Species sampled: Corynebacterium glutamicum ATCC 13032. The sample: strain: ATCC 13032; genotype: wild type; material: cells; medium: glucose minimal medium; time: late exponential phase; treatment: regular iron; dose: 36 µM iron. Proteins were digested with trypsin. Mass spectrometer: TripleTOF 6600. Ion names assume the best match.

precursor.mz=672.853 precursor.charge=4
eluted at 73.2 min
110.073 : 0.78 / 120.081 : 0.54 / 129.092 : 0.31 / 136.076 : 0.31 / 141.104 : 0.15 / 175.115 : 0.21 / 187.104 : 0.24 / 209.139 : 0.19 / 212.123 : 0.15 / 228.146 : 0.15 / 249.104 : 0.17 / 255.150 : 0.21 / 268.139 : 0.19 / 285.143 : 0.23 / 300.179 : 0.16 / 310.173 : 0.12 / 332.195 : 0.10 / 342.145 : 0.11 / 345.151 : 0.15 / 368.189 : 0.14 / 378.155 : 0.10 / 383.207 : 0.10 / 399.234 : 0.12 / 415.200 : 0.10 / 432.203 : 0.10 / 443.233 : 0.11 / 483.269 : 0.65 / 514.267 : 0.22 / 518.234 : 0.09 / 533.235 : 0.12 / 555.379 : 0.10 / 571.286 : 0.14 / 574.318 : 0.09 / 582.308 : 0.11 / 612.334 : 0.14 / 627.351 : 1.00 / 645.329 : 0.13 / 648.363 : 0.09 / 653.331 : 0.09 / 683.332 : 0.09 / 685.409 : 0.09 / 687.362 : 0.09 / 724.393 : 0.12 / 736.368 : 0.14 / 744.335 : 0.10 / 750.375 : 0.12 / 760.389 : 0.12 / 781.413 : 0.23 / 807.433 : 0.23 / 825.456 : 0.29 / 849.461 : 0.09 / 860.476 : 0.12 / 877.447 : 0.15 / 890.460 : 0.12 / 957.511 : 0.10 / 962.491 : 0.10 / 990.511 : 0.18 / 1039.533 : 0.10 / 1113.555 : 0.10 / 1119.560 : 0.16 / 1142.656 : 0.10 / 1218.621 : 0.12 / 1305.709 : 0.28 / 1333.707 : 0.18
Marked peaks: 483.269: y4 | 990.511: y8 | 1119.560: y9 | 1218.621: y10 | 399.234: b3 | 627.351: b5 | 724.393: b6 | 825.456: b7 | 1333.707: b11 | 255.150: y2-NH3 | 807.433: b7-H2O | 432.203: int(FFH) | 110.073: imm(H) | 120.081: imm(F)
ID: IERLDPTLTFFHVELQHEPNPR, probability 0.90
PTMs: none | Theoretical neutral mass: 2687.3820 Da | Taxon: Corynebacterium glutamicum | Neutral mass: 2687.383 Da | Stretches of unproven order: I1-R3, L4-D5, L8-F11, L15-E18, P19-R22